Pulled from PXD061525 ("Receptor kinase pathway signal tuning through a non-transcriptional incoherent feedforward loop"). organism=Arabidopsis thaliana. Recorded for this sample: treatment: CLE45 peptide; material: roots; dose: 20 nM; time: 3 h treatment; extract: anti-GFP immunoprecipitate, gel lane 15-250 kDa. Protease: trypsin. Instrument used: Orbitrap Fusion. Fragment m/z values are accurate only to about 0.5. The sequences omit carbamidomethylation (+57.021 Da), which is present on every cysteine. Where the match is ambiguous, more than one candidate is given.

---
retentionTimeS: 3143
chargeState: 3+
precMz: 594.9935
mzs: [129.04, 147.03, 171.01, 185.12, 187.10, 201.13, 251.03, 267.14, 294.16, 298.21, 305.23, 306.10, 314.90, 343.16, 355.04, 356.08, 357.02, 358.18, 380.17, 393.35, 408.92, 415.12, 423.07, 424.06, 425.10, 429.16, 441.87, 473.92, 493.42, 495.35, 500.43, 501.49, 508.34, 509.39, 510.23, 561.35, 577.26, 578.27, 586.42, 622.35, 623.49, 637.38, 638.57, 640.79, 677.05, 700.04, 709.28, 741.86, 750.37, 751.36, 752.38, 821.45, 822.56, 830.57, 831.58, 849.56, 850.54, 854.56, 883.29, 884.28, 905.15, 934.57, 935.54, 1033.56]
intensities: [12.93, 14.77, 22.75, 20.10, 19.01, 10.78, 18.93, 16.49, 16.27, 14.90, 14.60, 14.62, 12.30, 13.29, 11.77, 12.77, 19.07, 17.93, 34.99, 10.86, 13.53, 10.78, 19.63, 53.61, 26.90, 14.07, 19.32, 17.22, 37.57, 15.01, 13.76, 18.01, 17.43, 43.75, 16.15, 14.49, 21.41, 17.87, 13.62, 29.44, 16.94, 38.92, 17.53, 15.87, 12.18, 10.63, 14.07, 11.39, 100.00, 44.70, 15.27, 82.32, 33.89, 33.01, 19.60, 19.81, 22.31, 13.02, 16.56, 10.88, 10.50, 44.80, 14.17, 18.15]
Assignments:
y1 +K	147.03
y2 +F	294.16
y3 +V	393.35
y5 +ED	637.38
y7 +AI	821.45
y8 +L	934.57
b2 +HE	267.14
b3 +I	380.17
b4 +I	493.42
b5 +E	622.35
b7 +QV	849.56
y6 or b6	750.37
y9 or b9	1033.56
y7 isotope	822.56
y8 isotope	935.54
Suggested sequence: HEIIEQVLAIEDVFK
Confidence: 0.99
Monoisotopic mass: 1781.9564 Da; Precursor error: +1.3 ppm; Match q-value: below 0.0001; From protein: Radical SAM superfamily protein (At2g39670, F4IVY6); Location: 201-215; Taxon: Arabidopsis thaliana; Precursor neutral mass: 1781.959 Da